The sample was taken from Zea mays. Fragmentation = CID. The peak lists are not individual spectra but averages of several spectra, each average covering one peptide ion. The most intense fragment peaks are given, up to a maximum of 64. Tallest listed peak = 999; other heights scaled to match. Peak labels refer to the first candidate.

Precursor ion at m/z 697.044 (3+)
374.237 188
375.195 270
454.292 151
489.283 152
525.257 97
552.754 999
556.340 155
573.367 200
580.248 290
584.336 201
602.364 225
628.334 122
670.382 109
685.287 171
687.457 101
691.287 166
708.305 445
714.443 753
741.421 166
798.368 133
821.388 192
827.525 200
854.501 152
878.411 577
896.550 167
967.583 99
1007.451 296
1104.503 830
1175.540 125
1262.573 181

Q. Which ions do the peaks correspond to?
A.
374.237: b3
375.195: internal-FLN
454.292: internal-LNLI
525.257: internal-PEGIQ
552.754: y9++
580.248: y4
584.336: b5-NH3
685.287: internal-PEGIQC[+57.0215]
691.287: y5-NH3
708.305: y5
714.443: b6
821.388: y6
827.525: b7
878.411: y7
896.550: b8-H2O
967.583: b9-H2O
1007.451: y8
1104.503: y9
1175.540: y10
1262.573: y11

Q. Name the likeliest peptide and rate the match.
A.
1) IIFLNLISAPEGIQC[+57.0215]IC[+57.0215]K 99%

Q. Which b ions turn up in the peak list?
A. b3, b6 and b7.